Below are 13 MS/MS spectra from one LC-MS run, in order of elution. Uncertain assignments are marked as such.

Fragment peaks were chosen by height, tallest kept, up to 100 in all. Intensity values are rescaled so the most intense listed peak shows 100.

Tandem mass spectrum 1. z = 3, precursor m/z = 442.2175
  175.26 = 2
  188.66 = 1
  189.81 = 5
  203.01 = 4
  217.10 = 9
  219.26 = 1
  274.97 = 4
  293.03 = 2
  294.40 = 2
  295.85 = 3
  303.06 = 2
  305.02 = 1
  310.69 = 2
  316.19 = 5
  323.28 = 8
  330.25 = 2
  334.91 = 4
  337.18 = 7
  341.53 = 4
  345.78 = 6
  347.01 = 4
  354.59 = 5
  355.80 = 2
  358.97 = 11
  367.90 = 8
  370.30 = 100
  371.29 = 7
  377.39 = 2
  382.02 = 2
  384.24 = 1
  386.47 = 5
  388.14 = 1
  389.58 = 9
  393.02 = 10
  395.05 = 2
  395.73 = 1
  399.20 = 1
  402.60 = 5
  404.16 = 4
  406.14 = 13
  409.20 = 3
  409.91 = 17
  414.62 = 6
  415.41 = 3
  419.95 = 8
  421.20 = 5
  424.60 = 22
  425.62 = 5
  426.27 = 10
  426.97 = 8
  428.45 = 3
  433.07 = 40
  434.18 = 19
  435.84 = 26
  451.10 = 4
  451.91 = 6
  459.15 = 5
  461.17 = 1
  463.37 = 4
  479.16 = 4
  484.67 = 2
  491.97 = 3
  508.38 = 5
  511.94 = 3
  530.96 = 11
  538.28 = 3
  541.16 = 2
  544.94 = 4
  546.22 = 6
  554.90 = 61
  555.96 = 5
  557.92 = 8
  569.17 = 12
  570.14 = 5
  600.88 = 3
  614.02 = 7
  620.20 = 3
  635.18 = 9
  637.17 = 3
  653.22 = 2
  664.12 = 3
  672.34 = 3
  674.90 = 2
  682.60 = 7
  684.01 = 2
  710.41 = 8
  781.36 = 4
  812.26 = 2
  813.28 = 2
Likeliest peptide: no reliable match

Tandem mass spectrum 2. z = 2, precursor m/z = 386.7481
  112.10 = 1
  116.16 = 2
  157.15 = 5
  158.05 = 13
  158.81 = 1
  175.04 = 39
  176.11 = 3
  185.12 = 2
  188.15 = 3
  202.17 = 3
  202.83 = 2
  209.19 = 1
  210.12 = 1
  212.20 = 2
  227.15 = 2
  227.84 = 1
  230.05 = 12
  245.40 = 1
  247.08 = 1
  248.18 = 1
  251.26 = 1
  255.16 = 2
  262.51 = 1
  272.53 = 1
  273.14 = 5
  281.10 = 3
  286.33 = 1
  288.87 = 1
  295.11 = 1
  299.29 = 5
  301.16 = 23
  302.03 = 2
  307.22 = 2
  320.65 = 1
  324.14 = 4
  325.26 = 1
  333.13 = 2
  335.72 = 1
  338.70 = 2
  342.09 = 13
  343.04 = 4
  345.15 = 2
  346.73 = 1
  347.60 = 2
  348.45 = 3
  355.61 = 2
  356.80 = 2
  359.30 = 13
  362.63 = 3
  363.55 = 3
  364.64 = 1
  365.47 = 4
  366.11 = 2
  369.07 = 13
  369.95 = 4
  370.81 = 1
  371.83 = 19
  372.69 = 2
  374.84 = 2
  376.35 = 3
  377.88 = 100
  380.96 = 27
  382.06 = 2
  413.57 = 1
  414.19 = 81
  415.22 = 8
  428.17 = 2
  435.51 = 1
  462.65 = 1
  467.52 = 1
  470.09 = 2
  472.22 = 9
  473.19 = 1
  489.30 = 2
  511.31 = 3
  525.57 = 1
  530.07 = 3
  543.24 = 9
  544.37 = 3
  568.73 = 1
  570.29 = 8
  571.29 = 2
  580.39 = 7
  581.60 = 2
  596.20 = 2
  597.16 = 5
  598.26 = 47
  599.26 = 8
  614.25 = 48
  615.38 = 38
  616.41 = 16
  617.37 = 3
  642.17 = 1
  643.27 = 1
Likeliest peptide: no confident match

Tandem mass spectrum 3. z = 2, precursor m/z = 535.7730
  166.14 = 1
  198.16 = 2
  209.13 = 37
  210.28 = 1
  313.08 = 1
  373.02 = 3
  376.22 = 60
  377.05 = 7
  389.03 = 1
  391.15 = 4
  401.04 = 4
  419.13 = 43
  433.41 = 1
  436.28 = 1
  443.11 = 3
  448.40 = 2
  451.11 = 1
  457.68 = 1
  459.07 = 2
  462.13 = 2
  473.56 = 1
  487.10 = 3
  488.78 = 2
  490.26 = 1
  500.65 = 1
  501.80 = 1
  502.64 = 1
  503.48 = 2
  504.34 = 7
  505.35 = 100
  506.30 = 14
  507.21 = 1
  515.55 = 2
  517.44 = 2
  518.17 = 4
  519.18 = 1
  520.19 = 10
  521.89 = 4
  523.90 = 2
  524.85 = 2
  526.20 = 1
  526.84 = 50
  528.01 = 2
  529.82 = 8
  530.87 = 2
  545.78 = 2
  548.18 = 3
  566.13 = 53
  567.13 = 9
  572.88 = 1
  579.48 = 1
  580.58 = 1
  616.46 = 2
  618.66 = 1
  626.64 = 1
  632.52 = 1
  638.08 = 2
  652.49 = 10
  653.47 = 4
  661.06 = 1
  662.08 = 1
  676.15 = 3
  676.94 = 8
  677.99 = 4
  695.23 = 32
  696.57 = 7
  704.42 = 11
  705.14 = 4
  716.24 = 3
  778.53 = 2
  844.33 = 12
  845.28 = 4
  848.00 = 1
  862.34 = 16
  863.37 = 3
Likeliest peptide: not identified

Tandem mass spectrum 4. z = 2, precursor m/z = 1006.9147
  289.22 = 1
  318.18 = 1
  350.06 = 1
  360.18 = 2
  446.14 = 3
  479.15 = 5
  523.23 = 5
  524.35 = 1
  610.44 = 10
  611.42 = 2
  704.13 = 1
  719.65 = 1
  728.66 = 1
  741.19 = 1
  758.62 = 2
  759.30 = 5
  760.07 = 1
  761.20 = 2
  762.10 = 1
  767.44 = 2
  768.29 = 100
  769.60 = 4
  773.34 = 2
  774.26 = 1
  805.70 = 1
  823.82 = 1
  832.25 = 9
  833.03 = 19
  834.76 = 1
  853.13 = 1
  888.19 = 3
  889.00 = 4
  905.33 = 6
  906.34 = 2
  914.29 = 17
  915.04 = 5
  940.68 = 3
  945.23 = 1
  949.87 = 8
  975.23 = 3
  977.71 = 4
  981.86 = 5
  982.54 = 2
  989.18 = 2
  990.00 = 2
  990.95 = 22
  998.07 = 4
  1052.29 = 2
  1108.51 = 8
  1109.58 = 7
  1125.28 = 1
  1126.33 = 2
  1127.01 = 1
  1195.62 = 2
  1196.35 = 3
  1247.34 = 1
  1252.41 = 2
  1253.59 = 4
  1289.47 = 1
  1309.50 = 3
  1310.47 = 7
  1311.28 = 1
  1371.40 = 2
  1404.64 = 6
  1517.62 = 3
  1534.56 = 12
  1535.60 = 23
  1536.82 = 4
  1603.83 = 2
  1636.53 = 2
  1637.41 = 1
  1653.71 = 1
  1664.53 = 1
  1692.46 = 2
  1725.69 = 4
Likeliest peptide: no confident match

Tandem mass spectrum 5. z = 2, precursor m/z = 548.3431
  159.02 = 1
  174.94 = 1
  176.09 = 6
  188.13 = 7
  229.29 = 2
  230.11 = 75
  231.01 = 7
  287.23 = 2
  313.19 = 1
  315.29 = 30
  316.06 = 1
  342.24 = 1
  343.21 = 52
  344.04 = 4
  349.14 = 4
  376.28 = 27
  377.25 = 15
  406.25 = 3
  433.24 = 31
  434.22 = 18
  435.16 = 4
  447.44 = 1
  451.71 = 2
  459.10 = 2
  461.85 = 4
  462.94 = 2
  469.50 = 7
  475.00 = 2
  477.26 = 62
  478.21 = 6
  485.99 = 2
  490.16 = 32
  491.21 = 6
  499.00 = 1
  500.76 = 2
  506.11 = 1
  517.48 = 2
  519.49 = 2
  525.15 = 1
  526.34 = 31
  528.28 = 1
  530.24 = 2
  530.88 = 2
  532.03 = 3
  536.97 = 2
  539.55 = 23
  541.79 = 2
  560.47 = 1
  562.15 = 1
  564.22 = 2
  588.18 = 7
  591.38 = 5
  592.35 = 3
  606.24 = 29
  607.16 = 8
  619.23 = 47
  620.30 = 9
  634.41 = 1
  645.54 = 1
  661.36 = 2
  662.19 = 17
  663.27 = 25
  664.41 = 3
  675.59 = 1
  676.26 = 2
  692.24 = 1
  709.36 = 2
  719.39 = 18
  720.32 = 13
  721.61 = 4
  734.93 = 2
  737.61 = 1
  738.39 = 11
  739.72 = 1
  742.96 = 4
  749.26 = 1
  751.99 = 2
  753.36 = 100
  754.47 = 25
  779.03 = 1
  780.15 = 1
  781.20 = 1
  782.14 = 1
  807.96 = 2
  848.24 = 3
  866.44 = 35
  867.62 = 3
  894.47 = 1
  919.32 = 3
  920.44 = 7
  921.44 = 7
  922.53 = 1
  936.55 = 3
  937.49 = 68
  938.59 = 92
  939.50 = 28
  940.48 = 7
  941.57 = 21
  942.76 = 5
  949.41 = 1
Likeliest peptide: no peptide assigned

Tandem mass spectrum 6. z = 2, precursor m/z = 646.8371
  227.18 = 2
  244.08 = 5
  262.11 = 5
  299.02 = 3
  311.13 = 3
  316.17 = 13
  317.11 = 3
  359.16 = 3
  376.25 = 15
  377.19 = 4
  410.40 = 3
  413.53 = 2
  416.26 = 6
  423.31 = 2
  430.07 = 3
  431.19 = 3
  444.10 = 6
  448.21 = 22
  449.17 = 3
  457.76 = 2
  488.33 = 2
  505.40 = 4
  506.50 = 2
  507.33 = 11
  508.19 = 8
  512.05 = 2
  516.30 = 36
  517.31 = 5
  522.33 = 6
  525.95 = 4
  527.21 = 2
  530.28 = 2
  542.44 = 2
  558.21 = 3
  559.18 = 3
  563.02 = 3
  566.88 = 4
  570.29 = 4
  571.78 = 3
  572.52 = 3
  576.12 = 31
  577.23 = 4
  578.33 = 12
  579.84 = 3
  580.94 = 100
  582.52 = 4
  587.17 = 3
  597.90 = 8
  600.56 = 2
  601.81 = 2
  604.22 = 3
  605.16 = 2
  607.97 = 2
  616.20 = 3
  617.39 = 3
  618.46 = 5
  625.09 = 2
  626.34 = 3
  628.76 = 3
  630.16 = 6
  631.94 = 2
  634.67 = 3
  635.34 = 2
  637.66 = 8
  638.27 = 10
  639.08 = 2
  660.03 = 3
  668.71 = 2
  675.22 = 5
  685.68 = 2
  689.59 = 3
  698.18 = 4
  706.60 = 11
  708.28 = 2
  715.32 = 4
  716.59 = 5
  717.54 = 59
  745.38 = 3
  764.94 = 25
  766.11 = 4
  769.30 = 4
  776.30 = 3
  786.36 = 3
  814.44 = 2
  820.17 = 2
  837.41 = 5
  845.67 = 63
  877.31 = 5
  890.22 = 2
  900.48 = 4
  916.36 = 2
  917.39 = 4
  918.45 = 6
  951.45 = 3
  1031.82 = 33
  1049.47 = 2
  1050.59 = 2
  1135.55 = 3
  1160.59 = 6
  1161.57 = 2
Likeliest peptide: not identified

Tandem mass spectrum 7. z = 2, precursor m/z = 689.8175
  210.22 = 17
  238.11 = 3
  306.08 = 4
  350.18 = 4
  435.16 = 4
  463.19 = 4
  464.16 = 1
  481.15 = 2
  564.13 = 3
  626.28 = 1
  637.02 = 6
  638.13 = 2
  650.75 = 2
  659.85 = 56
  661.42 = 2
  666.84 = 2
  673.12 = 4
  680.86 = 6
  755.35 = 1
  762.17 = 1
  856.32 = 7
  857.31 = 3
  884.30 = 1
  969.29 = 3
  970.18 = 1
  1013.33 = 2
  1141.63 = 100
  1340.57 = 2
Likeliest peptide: none found

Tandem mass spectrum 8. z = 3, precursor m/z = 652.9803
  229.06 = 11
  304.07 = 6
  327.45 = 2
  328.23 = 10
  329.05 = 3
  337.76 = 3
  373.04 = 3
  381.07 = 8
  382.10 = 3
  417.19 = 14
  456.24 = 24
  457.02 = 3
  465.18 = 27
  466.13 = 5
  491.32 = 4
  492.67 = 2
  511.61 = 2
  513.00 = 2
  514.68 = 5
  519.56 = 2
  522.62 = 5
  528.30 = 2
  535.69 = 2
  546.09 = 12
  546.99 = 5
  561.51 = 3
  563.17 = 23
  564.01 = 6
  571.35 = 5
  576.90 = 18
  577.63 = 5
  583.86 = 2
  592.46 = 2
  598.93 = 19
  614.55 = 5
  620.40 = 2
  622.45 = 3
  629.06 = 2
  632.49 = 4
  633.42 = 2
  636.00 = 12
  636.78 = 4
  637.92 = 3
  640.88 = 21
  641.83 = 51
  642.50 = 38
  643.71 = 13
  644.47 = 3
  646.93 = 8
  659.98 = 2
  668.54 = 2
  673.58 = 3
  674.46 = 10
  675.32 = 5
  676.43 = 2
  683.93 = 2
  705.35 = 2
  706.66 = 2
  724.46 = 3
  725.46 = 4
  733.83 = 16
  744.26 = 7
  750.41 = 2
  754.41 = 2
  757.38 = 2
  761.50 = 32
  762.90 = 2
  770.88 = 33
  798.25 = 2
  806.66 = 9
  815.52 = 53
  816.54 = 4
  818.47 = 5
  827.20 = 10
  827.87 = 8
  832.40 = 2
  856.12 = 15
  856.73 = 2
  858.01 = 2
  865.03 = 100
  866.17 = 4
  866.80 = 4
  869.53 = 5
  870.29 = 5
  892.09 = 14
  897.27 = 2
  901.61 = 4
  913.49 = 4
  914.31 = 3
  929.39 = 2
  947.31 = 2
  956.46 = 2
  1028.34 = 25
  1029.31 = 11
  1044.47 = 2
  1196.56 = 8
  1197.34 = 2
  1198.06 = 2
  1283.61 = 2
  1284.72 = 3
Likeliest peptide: no reliable match

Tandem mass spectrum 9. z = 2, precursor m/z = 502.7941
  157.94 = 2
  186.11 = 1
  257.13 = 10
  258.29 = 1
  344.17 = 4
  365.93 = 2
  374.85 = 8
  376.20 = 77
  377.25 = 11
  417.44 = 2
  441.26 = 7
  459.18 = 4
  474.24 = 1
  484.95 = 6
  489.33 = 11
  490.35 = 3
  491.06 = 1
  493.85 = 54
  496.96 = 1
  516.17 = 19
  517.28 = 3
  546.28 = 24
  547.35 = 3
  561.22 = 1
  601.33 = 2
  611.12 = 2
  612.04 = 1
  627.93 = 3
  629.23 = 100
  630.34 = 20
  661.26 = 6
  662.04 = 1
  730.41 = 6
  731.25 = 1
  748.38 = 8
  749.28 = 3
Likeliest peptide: unassigned

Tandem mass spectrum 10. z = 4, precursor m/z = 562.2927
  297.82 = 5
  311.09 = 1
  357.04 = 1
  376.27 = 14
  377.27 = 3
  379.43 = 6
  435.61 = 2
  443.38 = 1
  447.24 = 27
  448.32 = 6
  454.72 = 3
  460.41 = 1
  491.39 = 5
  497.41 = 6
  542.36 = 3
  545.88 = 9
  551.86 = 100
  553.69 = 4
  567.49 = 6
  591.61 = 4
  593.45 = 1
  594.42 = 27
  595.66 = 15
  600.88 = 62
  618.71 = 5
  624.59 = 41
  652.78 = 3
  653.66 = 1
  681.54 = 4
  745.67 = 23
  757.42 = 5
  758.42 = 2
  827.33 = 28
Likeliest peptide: none found

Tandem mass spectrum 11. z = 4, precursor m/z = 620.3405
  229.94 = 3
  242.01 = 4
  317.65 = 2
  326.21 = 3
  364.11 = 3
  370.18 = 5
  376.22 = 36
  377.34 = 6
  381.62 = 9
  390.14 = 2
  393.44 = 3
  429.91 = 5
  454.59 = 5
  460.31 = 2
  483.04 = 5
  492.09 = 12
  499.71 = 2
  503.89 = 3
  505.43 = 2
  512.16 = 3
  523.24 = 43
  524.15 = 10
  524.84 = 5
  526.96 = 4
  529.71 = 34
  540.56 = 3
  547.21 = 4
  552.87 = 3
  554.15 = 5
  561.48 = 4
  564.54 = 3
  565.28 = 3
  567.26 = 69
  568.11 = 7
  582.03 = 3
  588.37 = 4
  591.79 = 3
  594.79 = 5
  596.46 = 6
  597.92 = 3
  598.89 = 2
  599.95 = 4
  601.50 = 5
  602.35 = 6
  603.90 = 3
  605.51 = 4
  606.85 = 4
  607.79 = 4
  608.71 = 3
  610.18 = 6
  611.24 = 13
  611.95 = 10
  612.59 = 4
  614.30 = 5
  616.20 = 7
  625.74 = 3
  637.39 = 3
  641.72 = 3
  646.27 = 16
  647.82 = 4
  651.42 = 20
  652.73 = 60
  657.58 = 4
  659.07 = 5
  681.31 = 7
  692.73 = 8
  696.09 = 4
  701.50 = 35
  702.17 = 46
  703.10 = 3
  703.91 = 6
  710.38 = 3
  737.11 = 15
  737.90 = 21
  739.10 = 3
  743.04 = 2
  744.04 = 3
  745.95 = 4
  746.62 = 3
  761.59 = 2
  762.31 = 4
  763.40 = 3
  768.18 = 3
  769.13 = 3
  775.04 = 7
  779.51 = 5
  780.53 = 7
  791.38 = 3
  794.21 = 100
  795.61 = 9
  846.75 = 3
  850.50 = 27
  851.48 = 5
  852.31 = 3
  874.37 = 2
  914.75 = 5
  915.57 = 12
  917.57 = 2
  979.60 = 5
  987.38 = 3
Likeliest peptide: none found

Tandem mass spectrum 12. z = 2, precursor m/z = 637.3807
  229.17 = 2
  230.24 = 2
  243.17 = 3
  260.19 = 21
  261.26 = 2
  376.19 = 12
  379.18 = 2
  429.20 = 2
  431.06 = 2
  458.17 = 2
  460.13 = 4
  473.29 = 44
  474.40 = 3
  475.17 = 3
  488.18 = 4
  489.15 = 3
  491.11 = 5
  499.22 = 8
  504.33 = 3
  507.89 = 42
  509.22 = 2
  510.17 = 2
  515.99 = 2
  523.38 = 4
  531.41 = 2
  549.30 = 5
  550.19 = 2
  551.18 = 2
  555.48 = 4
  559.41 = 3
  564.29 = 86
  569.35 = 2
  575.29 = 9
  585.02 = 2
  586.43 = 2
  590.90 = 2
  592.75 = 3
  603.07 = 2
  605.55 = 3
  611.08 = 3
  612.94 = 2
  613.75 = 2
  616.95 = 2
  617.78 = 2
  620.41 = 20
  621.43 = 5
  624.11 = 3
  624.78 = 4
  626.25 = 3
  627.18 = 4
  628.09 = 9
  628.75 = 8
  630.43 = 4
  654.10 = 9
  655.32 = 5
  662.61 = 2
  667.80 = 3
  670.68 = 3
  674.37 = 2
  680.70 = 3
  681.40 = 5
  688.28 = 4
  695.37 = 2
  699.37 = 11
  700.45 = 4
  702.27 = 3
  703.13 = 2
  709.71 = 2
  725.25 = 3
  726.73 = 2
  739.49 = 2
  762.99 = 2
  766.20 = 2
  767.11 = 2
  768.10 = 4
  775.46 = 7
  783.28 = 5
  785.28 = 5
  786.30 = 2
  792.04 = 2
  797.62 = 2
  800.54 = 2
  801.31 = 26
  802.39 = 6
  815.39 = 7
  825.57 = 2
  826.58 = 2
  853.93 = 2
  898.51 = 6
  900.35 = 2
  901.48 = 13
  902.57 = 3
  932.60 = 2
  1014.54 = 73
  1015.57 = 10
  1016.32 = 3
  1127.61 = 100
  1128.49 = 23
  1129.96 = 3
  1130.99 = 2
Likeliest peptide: unknown

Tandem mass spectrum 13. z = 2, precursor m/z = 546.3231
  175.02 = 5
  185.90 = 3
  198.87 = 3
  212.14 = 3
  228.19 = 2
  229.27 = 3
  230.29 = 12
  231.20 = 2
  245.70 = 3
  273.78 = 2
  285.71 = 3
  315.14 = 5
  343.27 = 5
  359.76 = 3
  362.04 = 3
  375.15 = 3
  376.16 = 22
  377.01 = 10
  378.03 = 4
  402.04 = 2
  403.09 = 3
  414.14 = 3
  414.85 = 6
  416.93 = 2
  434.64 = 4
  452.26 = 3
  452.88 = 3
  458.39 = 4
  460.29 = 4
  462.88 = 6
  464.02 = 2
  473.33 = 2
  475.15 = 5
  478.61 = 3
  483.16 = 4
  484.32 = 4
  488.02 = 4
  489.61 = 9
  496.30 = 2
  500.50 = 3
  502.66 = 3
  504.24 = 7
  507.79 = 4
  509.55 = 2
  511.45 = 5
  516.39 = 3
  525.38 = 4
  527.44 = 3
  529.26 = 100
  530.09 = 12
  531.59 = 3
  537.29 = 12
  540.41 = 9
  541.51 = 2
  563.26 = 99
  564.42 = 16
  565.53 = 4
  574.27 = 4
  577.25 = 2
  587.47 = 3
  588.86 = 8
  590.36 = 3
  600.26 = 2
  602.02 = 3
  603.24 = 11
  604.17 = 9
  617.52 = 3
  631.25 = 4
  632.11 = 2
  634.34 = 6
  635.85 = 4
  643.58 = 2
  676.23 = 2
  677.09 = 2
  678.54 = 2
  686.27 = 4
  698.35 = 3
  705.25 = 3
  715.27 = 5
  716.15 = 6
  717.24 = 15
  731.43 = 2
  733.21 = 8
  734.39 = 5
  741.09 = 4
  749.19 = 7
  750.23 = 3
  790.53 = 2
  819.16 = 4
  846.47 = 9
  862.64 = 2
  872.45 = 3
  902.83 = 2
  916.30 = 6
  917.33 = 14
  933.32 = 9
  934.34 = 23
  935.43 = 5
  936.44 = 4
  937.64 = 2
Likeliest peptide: no confident match

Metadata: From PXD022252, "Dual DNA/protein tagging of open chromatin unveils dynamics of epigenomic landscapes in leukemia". The sample was obtained from Homo sapiens. Biotin-labelled nuclear lysates enriched on streptavidin beads, on-bead LysC/trypsin digestion, TMT labelling, pooling, basic reversed-phase fractionation into 24 fractions; nanoLC on Accucore C18, Orbitrap Fusion with SPS-MS3 TMT quantification. Conditions of this sample: material: nuclear lysate; extract: streptavidin enrichment of biotin-tagged chromatin proteins. The digest was prepared with trypsin. Which instrument and fragmentation? LTQ Orbitrap and CID. Expect fragment mass errors of up to 0.5 m/z.